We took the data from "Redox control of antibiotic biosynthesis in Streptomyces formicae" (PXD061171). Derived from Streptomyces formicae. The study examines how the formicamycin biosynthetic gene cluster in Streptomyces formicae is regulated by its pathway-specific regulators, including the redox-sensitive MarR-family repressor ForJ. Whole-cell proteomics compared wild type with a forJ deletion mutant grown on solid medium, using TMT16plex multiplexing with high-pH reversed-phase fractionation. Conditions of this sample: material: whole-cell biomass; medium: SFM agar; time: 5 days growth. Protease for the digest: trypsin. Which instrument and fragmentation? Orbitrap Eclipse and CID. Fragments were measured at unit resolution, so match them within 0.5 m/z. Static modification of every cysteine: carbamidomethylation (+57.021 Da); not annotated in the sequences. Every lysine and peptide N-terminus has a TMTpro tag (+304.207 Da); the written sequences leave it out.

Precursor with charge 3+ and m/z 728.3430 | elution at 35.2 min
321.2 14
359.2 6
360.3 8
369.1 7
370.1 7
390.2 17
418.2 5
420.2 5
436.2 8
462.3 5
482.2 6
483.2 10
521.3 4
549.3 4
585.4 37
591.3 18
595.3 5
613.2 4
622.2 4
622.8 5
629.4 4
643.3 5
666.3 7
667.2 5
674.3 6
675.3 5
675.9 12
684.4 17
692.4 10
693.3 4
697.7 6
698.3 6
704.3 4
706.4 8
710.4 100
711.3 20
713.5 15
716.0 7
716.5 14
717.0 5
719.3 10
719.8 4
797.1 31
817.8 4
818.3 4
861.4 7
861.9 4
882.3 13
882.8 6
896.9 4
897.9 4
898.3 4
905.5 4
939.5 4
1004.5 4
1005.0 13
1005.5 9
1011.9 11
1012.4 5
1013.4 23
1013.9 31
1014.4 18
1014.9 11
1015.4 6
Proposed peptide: DEASERASQAQDEASER
Confidence: 99%
Molecular formula: C79[13C]7H140N26[15N]2O38; Cleavages seen: 9 of 16; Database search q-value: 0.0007; Species: Streptomyces formicae; Residues whose order the peaks leave open: A3-E5, R6-Q9, A10-Q11, S15-E16
Assignments: 797.1 -> b12^2+; 591.3 -> y5; 882.3 -> y16^2+; 1005.0 -> b16^2+; 706.4 -> y6; 861.4 -> b13^2+; 674.3 -> y12^2+; 420.2 -> b1; 462.3 -> y4; 905.5 -> y8; 896.9 -> b14^2+; 549.3 -> b2; 521.3 -> a2